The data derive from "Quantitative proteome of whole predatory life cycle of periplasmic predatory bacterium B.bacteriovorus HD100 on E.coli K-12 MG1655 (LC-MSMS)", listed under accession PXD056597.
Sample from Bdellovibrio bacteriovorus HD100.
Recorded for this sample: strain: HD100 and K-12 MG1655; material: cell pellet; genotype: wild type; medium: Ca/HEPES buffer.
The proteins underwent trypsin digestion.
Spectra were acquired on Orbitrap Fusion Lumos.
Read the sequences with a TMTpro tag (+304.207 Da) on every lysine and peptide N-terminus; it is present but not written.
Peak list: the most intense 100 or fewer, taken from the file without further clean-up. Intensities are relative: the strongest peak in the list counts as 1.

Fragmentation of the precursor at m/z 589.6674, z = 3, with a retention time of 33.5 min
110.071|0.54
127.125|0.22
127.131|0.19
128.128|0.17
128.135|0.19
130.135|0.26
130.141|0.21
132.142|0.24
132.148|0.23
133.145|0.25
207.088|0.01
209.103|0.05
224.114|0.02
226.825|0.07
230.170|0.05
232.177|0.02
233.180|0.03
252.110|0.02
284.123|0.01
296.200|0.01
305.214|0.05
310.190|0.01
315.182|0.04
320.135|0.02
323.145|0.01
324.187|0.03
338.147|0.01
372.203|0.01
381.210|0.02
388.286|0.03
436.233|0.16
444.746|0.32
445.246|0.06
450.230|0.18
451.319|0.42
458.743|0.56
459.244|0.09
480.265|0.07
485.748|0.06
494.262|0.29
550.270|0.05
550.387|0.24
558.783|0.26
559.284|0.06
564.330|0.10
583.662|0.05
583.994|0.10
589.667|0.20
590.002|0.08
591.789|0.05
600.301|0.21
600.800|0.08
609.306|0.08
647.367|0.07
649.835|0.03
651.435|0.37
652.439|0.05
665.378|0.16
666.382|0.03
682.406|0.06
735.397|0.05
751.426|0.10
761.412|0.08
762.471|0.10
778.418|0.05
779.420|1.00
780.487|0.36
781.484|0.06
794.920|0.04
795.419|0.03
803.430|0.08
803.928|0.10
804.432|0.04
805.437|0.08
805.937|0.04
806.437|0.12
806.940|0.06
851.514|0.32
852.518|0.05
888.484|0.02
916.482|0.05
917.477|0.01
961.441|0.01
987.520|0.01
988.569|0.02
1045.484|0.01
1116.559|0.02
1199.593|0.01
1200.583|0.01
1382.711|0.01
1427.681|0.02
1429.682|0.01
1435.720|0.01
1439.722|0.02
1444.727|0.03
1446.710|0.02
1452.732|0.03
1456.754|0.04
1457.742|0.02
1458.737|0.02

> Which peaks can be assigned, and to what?
y1: 451.319
y2: 550.387
y3: 651.435
y5: 851.514
y6: 988.569
b3: 564.330
b4: 665.378
b5: 779.420
b6: 916.482
b6 2+: 458.743
b7: 987.520
b7 2+: 494.262
b8: 1116.559
b8 2+: 558.783
b9 2+: 609.306
y4-H2O: 762.471
b4-H2O: 647.367
b5-H2O: 761.412
b6-NH3 2+: 450.230
b7-NH3 2+: 485.748
b8-NH3 2+: 550.270
b9-H2O: 1199.593
b9-NH3: 1200.583
b9-H2O 2+: 600.301
b10-H2O 2+: 649.835
a5: 751.426
a6: 888.484
p-H2O 3+: 583.662
p-NH3 3+: 583.994
p 3+: 589.667
internal-HA: 209.103
internal-NH-CO: 224.114
internal-NH: 252.110
internal-HAE-H2O: 320.135
internal-NHA: 323.145
internal-HAE: 338.147
H immonium: 110.071
intact tag: 305.214
reporter: 127.125
reporter: 127.131
reporter: 128.128
reporter: 128.135
reporter: 130.135
reporter: 130.141
reporter: 132.142
reporter: 132.148
reporter: 133.145
b6 2+ M+1: 459.244
b8 2+ M+1: 559.284
p 3+ M+1: 590.002
b9-H2O 2+ M+1: 600.800
y3 M+1: 652.439
b4 M+1: 666.382
y5 M+1: 852.518

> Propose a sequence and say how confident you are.
* TGTTNHAETVK | firm, 99%

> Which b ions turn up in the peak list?
b3, b4, b5, b6, b7, b8 and b9.

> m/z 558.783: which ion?
m/z 558.783: b8 2+, the first 8 residues (TGTTNHAE), charge 2+.